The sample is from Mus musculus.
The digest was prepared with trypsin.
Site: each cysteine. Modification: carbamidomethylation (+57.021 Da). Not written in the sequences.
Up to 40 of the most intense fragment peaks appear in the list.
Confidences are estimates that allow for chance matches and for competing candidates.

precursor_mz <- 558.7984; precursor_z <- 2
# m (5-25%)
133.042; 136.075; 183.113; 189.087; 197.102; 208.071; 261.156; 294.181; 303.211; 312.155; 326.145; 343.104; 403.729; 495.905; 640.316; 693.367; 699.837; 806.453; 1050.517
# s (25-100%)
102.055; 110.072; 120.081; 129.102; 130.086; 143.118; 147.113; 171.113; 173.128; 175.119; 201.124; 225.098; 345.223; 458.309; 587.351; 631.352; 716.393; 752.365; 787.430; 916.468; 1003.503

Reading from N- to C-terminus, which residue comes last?
Arginine [R].

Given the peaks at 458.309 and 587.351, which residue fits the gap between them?
The observed gap, 129.042, agrees with the residue mass of glutamate (E), 129.043.

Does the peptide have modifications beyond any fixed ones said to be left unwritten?
No.

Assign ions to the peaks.
1003.503 y9; 787.430 y7; 916.468 y8; 716.393 y6; 587.351 y5; 175.119 y1; 173.128 a2; 201.124 b2; 458.309 y4; 102.055 imm E; 345.223 y3; 183.113 b2-18; 294.181 y5^2+; 312.155 b3-18

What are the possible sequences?
LSEAEELAVR
How sure: very high